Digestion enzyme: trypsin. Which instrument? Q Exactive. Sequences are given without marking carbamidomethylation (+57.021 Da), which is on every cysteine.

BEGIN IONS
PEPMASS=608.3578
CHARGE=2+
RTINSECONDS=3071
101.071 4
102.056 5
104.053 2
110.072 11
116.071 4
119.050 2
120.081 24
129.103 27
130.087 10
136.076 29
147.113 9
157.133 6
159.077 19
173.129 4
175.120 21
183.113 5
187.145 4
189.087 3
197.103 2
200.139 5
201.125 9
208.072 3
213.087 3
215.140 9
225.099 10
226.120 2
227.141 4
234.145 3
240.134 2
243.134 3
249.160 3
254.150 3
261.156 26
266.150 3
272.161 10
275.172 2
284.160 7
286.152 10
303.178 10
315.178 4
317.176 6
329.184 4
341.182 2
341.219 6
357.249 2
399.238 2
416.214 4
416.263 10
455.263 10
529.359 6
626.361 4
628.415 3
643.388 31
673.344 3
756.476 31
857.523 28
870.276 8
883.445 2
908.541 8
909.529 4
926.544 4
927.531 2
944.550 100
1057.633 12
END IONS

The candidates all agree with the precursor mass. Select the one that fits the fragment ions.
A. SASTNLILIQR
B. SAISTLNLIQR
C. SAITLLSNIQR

B, sequence SAISTLNLIQR. Compare the matched b and y ions: 5 for A, 10 for B and 7 for C.

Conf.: 0.99
Matched peaks: 101.071 = imm Q; 159.077 = b2; 173.129 = internal IS-28; 175.120 = y1; 183.113 = internal IS-18; 187.145 = internal TL-28; 189.087 = internal ST; 201.125 = internal IS; 215.140 = internal TL; 254.150 = b3-18; 272.161 = b3; 286.152 = y2-17; 303.178 = y2; 329.184 = internal TLN; 341.182 = b4-18; 341.219 = internal LNL; 399.238 = y3-17; 416.214 = internal STLN; 416.263 = y3; 626.361 = y5-17; 643.388 = y5; 756.476 = y6; 857.523 = y7; 926.544 = y8-18; 927.531 = y8-17; 944.550 = y8; 1057.633 = y9